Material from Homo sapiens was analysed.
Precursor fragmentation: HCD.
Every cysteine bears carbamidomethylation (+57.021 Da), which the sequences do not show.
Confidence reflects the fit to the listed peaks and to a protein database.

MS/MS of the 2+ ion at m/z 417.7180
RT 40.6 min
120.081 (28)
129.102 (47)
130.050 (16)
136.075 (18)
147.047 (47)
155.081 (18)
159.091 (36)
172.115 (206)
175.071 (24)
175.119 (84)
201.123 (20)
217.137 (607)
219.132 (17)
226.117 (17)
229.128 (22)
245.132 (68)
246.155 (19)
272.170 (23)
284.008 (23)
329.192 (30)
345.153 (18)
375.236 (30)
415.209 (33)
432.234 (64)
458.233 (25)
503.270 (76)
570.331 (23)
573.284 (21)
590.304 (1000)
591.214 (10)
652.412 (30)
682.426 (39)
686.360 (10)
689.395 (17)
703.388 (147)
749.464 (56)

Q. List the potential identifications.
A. MISAWAR [confident, 99%]

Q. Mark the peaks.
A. 159.091 imm W; 175.119 y_1; 201.123 internal IS; 217.137 a_2; 229.128 y_2-NH3; 245.132 b_2; 246.155 y_2; 345.153 internal SAW; 415.209 y_3-NH3; 432.234 y_3; 503.270 y_4; 590.304 y_5; 686.360 y_6-NH3; 703.388 y_6